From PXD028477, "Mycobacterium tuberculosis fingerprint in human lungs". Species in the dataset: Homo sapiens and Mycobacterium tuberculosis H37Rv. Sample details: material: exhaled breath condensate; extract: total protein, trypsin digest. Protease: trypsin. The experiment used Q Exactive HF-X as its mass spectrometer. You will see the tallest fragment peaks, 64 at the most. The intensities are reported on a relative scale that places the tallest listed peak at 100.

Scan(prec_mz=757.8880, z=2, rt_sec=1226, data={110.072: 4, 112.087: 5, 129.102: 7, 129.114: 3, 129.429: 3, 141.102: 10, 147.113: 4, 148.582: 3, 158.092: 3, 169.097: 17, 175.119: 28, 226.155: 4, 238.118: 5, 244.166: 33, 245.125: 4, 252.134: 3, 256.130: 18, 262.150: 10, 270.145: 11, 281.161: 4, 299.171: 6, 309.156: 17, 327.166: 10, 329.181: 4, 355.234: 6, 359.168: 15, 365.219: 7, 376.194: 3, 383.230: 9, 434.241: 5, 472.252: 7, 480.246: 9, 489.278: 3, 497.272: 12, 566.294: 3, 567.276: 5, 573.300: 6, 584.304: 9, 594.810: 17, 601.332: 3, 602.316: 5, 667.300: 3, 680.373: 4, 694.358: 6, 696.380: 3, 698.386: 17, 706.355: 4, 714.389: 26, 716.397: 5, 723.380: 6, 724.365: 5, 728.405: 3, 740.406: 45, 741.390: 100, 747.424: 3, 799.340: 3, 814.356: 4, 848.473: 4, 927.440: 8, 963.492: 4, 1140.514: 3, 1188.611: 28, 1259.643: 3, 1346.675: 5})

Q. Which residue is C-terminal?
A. Lysine, i.e. K.

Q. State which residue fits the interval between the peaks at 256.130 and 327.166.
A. A residue mass of 71.037, that of alanine (A), matches the observed gap of 71.036.

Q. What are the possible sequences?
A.
1. PASAPQDTTTSTIPK (0.99)

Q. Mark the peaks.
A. 147.113 is y1, 244.166 is y2, 747.424 is y7, 848.473 is y8, 963.492 is y9, 1188.611 is y11, 594.810 is y11++, 1259.643 is y12, 1346.675 is y13, 169.097 is b2, 256.130 is b3, 327.166 is b4, 667.300 is b7, 129.102 is y1-H2O, 226.155 is y2-H2O, 238.118 is b3-H2O, 309.156 is b4-H2O, 1140.514 is b12-H2O, 141.102 is a2, 299.171 is a4

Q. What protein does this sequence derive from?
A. RNA polymerase sigma factor SigA (sigA, P9WGI1, Mycobacterium tuberculosis), residues 60 to 74.

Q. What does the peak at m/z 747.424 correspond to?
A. You are looking at y7 at m/z 747.424, which corresponds to the last 7 residues (TTSTIPK), charge 1+.

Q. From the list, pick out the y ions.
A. y1, y2, y7, y8, y9, y11, y12 and y13.